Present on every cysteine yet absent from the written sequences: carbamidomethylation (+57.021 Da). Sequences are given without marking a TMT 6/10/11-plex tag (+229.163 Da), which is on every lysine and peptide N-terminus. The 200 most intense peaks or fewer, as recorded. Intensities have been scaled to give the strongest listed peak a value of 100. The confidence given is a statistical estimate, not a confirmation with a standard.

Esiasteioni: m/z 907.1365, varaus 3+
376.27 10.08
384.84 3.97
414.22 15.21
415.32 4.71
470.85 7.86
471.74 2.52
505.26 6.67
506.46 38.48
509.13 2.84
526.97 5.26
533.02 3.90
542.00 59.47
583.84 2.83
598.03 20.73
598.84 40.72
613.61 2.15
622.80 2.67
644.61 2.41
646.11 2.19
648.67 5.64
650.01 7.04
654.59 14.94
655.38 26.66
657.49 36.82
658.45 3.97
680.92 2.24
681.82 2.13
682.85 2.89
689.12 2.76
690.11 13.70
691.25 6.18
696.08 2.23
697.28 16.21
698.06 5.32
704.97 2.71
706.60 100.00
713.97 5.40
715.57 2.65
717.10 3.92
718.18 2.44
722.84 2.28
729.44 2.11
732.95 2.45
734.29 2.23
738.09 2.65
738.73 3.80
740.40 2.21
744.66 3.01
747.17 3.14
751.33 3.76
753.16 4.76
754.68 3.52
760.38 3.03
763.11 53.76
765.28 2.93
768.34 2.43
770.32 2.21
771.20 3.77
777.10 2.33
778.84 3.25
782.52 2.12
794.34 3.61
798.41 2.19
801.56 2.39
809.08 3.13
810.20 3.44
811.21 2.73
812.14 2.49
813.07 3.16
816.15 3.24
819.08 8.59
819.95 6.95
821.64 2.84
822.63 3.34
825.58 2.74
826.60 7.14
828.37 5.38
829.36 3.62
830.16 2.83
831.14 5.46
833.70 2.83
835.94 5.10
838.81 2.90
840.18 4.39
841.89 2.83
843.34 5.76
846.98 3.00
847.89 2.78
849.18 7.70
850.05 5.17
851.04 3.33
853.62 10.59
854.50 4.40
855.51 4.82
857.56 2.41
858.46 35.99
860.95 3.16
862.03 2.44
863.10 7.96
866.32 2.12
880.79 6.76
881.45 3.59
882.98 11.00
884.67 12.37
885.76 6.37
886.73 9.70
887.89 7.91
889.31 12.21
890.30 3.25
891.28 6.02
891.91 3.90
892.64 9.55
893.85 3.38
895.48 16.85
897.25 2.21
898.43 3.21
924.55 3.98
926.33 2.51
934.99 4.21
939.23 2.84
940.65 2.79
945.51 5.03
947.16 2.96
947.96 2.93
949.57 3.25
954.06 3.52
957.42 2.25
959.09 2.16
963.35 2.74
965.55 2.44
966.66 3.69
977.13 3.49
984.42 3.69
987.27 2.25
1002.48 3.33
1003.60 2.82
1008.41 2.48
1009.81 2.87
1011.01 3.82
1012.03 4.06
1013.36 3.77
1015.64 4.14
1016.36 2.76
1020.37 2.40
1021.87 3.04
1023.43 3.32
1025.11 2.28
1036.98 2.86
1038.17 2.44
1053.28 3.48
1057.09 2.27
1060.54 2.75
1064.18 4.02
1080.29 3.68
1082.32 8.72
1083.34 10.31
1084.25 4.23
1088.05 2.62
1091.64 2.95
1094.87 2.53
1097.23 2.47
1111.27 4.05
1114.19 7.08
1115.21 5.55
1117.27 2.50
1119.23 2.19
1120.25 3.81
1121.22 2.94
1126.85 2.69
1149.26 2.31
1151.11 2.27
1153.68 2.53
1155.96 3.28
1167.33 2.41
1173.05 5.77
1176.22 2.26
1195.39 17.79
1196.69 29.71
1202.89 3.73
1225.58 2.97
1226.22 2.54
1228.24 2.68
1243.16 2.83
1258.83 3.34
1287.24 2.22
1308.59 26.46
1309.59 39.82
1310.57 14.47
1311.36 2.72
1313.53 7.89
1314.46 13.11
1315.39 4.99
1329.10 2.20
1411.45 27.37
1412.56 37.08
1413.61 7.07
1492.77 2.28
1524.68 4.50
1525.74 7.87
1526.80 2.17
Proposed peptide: AIPGEAGDAAILPSLS(ph)QEGQEK
ID confidence: 55%
Runners-up: AIPGEAGDAAILPS(ph)LSQEGQEK (45%)
From protein: Regulator of microtubule dynamics protein 3 (Rmdn3, Q3UJU9)
Fragment annotation under the best match: [(706.60, "y10^2+"), (542.00, "b10^2+"), (763.11, "y11^2+"), (506.46, "b9^2+"), (657.49, "y10-H3PO4^2+ or y9^2+"), (1411.45, "y10"), (1308.59, "b12"), (598.03, "b11^2+"), (1195.39, "b11"), (697.28, "b5"), (414.22, "b2"), (654.59, "b12^2+"), (690.11, "y4"), (1314.46, "y9"), (376.27, "y1"), (886.73, "b16^2+"), (1082.32, "b10"), (819.08, "y5 or y12^2+"), (1313.53, "y10-H3PO4"), (505.26, "y2"), (691.25, "y4 iso1"), (1315.39, "y9 iso1"), (415.32, "b2 iso1"), (1524.68, "y11"), (1016.36, "y7-H3PO4"), (768.34, "b6"), (1492.77, "b14")]

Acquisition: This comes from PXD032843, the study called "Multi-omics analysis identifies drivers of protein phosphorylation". The sample was prepared from Mus musculus. Experimental condition: strain: Collaborative Cross strains (mixed in multiplex); material: liver; treatment: fasted 6 hours; extract: Fe-NTA phosphopeptide enrichment; multiplexed samples: male and female mice of 58 Collaborative Cross strains plus pooled reference. Digestion protease: trypsin. MS2 fragmentation method: CID. Fragments were measured at unit resolution, so match them within 0.5 m/z.